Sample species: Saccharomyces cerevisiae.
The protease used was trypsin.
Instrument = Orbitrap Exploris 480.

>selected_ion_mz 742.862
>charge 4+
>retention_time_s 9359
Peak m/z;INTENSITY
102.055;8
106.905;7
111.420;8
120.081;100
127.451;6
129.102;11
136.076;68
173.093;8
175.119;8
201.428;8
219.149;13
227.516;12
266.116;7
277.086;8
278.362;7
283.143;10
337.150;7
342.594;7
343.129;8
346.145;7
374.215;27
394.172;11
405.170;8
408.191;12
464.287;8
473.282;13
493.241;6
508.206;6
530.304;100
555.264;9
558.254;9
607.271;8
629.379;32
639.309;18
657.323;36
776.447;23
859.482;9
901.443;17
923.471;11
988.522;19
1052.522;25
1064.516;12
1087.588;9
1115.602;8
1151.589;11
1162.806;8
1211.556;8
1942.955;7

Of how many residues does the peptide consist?
29 residues.

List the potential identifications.
ATAGEAGVPFYFVSGSEFVEM[Oxidation]FVGVGAAR
Assignment confidence: high
Next best: -

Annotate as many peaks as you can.
102.055  E immonium
120.081  F immonium
136.076  Y immonium
173.093  b2
175.119  y1
277.086  internal EM[Oxidation]
283.143  b4-H2O
374.215  y4
408.191  internal PFY
473.282  y5
530.304  y6
555.264  internal PFYF
558.254  b7
629.379  y7
639.309  b8-H2O
657.323  b8
776.447  y8
859.482  y9-CH4SO
901.443  b10
923.471  y9
988.522  y10-CH4SO
1052.522  y10
1064.516  b11
1087.588  y11-CH4SO
1151.589  y11
1211.556  b12

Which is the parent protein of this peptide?
Mitochondrial inner membrane m-AAA protease component YTA12 (YTA12, P40341), residues 400 to 428.

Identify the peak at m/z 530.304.
m/z 530.304 is y6: the last 6 residues (GVGAAR), charge 1+.

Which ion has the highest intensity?
m/z 120.081 corresponds to F immonium, i.e. the immonium ion of phenylalanine.

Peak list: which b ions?
b2, b7, b8, b10, b11 and b12.